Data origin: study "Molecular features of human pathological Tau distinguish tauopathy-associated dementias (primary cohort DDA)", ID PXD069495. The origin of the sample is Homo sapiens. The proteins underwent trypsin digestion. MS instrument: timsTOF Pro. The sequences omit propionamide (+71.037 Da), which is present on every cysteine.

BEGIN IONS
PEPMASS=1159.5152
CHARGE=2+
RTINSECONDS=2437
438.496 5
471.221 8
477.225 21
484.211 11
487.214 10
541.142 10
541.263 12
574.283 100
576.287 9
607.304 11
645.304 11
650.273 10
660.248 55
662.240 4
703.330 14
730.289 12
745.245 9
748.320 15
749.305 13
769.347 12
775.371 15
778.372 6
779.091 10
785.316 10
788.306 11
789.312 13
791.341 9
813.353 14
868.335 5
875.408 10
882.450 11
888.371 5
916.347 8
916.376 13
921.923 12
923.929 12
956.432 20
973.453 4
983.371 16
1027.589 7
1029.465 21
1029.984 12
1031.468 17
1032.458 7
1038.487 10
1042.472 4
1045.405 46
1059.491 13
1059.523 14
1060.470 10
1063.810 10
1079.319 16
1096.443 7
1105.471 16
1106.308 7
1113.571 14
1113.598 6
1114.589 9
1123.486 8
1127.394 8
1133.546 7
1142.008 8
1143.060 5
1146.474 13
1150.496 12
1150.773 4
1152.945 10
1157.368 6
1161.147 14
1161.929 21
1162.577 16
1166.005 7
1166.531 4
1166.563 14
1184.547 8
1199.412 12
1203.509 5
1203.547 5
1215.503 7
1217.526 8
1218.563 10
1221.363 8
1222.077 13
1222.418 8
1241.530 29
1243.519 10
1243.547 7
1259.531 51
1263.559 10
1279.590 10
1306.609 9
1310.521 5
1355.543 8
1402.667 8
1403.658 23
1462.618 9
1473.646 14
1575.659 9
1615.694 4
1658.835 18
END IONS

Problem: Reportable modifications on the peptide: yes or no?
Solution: No, none to report.

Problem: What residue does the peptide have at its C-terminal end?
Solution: It is lysine (K).

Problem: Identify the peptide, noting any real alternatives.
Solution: MEFHDQQELTPSTAEPSDQK
ID confidence: 0.99

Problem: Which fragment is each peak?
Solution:
574.283  y5
660.248  b5
1259.531  b10
1045.405  b8
1241.530  b10-H2O
1029.465  y18^2
477.225  y4
703.330  y6
916.376  b7
1059.491  y10
1150.496  precursor-H2O^2
788.306  b6
875.408  y8
1402.667  y13
888.371  a7
1042.472  y10-NH3
1615.694  b14

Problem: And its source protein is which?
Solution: Microtubule-associated protein 2 (MAP2, P11137), residues 159 to 178.